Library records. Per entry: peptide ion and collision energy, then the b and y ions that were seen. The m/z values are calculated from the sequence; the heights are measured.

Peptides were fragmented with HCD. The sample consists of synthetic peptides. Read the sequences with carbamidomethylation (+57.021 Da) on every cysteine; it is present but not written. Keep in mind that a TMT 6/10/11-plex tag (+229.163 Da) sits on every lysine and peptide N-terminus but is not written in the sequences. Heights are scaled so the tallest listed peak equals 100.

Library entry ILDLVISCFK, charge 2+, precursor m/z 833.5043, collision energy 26
<peaks>
  343.254=44 "b1"
  376.276=30 "y1"
  456.338=25 "b2"
  523.344=13 "y2"
  571.365=100 "b3"
  684.449=30 "b4"
  770.407=48 "y4"
  783.518=37 "b5"
  883.491=54 "y5"
  896.602=40 "b6"
  982.559=26 "y6"
  983.634=17 "b7"
  1095.643=58 "y7"
  1143.665=9 "b8"
  1210.670=31 "y8"
  1290.733=11 "b9"
  1323.754=44 "y9"
</peaks>

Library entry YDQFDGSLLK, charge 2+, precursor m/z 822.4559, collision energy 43
<peaks>
  376.276=37 "y1"
  393.234=27 "b1"
  489.360=16 "y2"
  508.260=100 "b2"
  602.444=4 "y3"
  636.319=23 "b3"
  689.476=2 "y4"
  746.497=8 "y5"
  783.387=6 "b4"
  861.524=2 "y6"
  898.414=18 "b5"
  955.436=8 "b6"
  1042.468=6 "b7"
</peaks>

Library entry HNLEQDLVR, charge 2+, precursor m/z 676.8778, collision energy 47
<peaks>
  175.119=100 "y1"
  274.187=10 "y2"
  362.203=3 "b4++"
  367.229=27 "b1"
  387.271=43 "y3"
  481.272=34 "b2"
  483.746=3 "b6++"
  594.356=11 "b3"
  630.357=10 "y5"
  723.399=10 "b4"
  759.400=4 "y6"
  851.457=2 "b5"
  966.484=14 "b6"
  986.527=5 "y8"
</peaks>

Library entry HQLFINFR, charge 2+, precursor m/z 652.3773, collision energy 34
<peaks>
  175.119=94 "y1"
  322.187=18 "y2"
  367.229=94 "b1"
  378.224=43 "b4++"
  434.766=15 "b5++"
  436.230=16 "y3"
  491.787=26 "b6++"
  495.288=62 "b2"
  549.314=12 "y4"
  565.321=4 "b7++"
  608.372=61 "b3"
  696.383=34 "y5"
  755.440=70 "b4"
  809.467=50 "y6"
  868.524=37 "b5"
  937.525=100 "y7"
  982.567=41 "b6"
  1129.636=23 "b7"
</peaks>

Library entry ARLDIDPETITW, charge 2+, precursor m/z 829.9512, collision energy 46
<peaks>
  205.097=20 "y1"
  301.207=7 "b1"
  306.145=11 "y2"
  457.269=100 "b6++"
  505.795=8 "b7++"
  570.317=9 "b8++"
  570.393=2 "b3"
  620.840=2 "b9++"
  685.419=43 "b4"
  798.503=8 "b5"
  913.530=75 "b6"
  1010.583=1 "b7"
  1139.626=5 "b8"
</peaks>

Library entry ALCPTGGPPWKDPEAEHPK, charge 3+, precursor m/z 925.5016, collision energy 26
<peaks>
  301.207=23 "b1"
  305.697=2 "y3++"
  376.276=25 "y1"
  414.291=23 "b2"
  473.328=100 "y2"
  518.785=12 "y7++"
  574.322=33 "b3"
  610.387=15 "y3"
  671.375=2 "b4"
  739.430=4 "y4"
  754.927=4 "y9++"
  772.422=5 "b5"
  810.467=10 "y5"
  812.458=11 "b11++"
  829.444=7 "b6"
  847.967=3 "y10++"
  869.971=93 "b12++"
  886.465=22 "b7"
  896.493=3 "y11++"
  945.020=11 "y12++"
  973.530=5 "y13++"
  983.019=11 "b14++"
  983.518=13 "b8"
  1002.041=6 "y14++"
  1018.537=7 "b15++"
  1036.562=70 "y7"
  1052.565=5 "y15++"
  1083.059=16 "b16++"
  1101.091=17 "y16++"
  1151.589=26 "y8"
  1181.107=8 "y17++"
  1237.649=4 "y18++"
  1508.847=2 "y9"
  1738.935=6 "b12"
</peaks>

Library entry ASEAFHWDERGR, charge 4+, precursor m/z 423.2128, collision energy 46
<peaks>
  130.085=4 "y3+++"
  175.119=45 "y1"
  194.624=15 "y3++"
  232.140=45 "y2"
  259.146=57 "y4++"
  301.207=53 "b1"
  316.659=7 "y5++"
  388.239=60 "b2"
  409.699=9 "y6++"
  478.228=5 "y7++"
  517.284=100 "y4"
  588.319=35 "b4"
  632.311=3 "y5"
  735.387=5 "b5"
  758.363=6 "b11++"
</peaks>

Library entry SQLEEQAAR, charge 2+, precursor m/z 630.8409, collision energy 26
<peaks>
  175.119=68 "y1"
  246.156=6 "y2"
  317.202=34 "b1"
  445.261=97 "b2"
  558.345=24 "b3"
  574.294=66 "y5"
  687.387=73 "b4"
  703.337=17 "y6"
  816.421=100 "y7"
  944.480=50 "y8"
  1015.526=33 "b7"
  1086.563=60 "b8"
</peaks>

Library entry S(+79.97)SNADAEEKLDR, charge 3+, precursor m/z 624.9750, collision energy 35
<peaks>
  175.119=52 "y1"
  290.146=2 "y2"
  380.748=13 "y4++"
  397.169=6 "b1"
  403.230=2 "y3"
  445.269=14 "y5++"
  509.790=3 "y6++"
  545.309=100 "y7++"
  602.822=4 "y8++"
  638.341=5 "y9++"
  669.281=4 "b4"
  695.362=5 "y10++"
  735.848=5 "b9++"
  738.878=10 "y11++"
  784.308=17 "b5"
  792.390=5 "b10++"
  849.903=13 "b11++"
  855.345=2 "b6"
  984.387=1 "b7"
  1204.637=1 "y8"
</peaks>